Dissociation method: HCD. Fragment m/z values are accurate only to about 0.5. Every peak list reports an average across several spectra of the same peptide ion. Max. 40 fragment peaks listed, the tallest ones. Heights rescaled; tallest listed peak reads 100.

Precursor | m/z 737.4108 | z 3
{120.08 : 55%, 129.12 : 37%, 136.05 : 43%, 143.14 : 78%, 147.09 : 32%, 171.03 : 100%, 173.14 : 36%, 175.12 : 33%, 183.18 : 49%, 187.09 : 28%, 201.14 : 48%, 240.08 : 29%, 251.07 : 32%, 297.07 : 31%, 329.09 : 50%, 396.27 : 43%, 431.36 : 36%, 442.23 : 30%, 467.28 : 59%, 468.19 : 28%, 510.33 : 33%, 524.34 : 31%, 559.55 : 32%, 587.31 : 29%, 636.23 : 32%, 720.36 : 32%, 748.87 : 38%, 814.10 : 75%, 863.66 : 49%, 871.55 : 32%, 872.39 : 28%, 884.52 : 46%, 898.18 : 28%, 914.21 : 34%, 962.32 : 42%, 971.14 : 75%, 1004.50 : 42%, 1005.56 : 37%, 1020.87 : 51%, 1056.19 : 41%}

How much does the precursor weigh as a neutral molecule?
It is 2209.211 Da, since (m/z − 1.00728) × 3 gives that value.

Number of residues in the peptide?
Peptide length = 19 residues.

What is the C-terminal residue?
Lysine (K).

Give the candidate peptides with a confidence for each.
VAVNTVIQDEKEFLNHIIK
Confidence: almost certain, 99%

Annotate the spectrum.
| m/z | ion |
|---|---|
| 171.03 | b2 |
| 143.14 | a2 |
| 971.14 | y16++ |
| 814.10 | y13++ |
| 120.08 | imm(F) |
| 1020.87 | y17++ |
| 863.66 | y14++ |
| 884.52 | y7 |
| 1056.19 | y18++ |
| 129.12 | y1-H2O |
| 914.21 | y15++ |
| 510.33 | y4 |
| 147.09 | y1 |
| 636.23 | y10++ |
| 187.09 | y3++ |

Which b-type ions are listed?
b2.

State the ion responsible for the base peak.
Identity of m/z 171.03: b2 - the first 2 residues (VA), charge 1+.